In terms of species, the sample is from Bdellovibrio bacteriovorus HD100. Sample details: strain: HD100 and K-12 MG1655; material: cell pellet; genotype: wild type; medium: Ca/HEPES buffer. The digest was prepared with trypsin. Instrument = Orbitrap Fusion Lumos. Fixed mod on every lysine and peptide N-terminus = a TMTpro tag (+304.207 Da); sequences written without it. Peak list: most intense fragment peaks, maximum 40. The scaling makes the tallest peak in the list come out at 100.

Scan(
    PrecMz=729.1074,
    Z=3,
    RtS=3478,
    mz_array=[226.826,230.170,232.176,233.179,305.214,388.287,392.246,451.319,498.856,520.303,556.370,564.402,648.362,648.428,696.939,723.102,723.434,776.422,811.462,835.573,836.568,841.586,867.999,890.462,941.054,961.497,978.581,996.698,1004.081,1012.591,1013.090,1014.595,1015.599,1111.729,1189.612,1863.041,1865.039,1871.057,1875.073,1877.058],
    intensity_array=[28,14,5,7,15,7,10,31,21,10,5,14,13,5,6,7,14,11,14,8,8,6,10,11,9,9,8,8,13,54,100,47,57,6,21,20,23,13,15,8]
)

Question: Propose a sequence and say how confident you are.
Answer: SQQQNALDKLK (confidence 99%)

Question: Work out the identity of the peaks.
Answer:
451.319: y1
564.402: y2
996.698: y3
498.856: y3^2
1111.729: y4
556.370: y4^2
648.428: y6^2
392.246: b1
520.303: b2
648.362: b3
776.422: b4
890.462: b5
961.497: b6
1189.612: b8
811.462: b9^2
867.999: b10^2
696.939: y7-17^2
723.102: parent-18^3
723.434: parent-17^3
305.214: whole tag

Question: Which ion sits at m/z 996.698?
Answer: The peak at m/z 996.698 is assigned to y3, which represents the last 3 residues (KLK), charge 1+.